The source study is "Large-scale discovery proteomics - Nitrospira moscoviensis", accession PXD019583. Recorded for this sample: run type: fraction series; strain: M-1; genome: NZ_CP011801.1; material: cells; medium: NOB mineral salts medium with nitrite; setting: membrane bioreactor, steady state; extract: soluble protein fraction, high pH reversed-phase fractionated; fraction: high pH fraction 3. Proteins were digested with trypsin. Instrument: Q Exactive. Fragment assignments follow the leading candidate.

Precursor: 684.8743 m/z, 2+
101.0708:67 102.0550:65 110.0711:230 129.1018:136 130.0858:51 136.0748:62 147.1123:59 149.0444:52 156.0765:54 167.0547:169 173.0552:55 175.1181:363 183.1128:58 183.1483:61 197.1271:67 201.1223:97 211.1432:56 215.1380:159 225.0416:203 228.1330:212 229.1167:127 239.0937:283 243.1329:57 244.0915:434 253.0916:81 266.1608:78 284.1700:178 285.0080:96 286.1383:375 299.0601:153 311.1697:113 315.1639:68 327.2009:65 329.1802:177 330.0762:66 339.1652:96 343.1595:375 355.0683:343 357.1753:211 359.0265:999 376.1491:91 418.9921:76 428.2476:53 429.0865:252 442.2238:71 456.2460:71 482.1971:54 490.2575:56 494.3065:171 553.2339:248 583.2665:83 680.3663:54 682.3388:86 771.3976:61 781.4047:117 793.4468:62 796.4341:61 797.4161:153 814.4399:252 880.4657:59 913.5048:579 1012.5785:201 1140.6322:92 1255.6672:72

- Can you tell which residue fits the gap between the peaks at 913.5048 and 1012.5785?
  The gap amounts to 99.0737; the matching residue is valine (V) at residue mass 99.0684.

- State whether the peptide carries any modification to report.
  No reportable modification.

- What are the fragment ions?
  175.1181 [y1], 490.2575 [y4], 814.4399 [y7], 913.5048 [y8], 1012.5785 [y9], 1140.6322 [y11], 1255.6672 [y12], 229.1167 [b2], 286.1383 [b3], 357.1753 [b4], 456.2460 [b5], 796.4341 [y7-H2O], 797.4161 [y7-NH3], 339.1652 [b4-H2O], 201.1223 [a2], 329.1802 [a4], 428.2476 [a5], 228.1330 [int(GAV)], 244.0915 [int(DGA)], 327.2009 [int(VVQ)], 343.1595 [int(DGAV)], 101.0708 [imm(Q)]

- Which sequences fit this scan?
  {"IDGAVVQPVSLDR": "very high"}
Likely also present: HDTQAPYDGSALIADPIHK, charge 3, m/z 683.67; its peaks: 147.1123 [y1], 253.0916 [b2], 284.1700 [y2], 482.1971 [b4], 494.3065 [y4], 553.2339 [b5], 680.3663 [y6]